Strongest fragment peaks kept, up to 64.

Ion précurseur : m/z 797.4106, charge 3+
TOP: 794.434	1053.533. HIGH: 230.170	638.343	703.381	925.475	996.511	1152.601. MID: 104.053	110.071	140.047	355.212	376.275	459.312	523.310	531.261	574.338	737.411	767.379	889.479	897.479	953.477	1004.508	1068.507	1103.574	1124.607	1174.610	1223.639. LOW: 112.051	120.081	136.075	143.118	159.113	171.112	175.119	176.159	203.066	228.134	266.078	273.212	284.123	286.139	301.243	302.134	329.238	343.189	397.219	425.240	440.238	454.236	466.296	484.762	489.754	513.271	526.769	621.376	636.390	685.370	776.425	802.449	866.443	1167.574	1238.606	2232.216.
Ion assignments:
| m/z | ion |
|---|---|
| 104.053 | imm M |
| 110.071 | imm H |
| 143.118 | internal-VA-CO |
| 171.112 | internal-VA |
| 203.066 | internal-DS |
| 228.134 | internal-AGV |
| 230.170 | intact tag |
| 284.123 | internal-VDS-H2O |
| 286.139 | internal-AVD |
| 301.243 | a1 |
| 302.134 | internal-VDS |
| 329.238 | b1 |
| 376.275 | y1 |
| 454.236 | b7-H2O++ |
| 459.312 | y2-CH4SO |
| 466.296 | b2 |
| 489.754 | b8-H2O++ |
| 574.338 | y3-CH4SO |
| 638.343 | b4 |
| 703.381 | y4-CH4SO |
| 737.411 | b5 |
| 767.379 | y4 |
| 776.425 | b6-H2O |
| 794.434 | b6 |
| 802.449 | y5-CH4SO |
| 866.443 | y5 |
| 889.479 | y6-CH4SO |
| 897.479 | a7 |
| 925.475 | b7 |
| 953.477 | y6 |
| 996.511 | b8 |
| 1004.508 | y7-CH4SO |
| 1053.533 | b9 |
| 1068.507 | y7 |
| 1103.574 | y8-CH4SO |
| 1124.607 | a10 |
| 1152.601 | b10 |
| 1167.574 | y8 |
| 1174.610 | y9-CH4SO |
| 1223.639 | b11 |
| 1238.606 | y9 |
Shortlist: {"(tmt)-VHGDVGMAGVAVDSVEDM(ox)K(tmt)": "confident, 99%"}
Calculated monoisotopic mass: 2389.2023 Da
Matched intensity: 87%
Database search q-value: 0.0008
Protein: methylmalonyl-CoA mutase (NEMVEDRAFT_v1g238314, A7RHJ6)
Protein positions: 148-166

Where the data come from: The sample under study is from Nematostella vectensis. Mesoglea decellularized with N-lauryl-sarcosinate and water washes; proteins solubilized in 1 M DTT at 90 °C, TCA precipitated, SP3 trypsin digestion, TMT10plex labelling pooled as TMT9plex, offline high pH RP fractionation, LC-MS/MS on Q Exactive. The sample: material: decellularized mesoglea (extracellular matrix). Enzymatic digestion was performed using trypsin. The measurements were made on Q Exactive.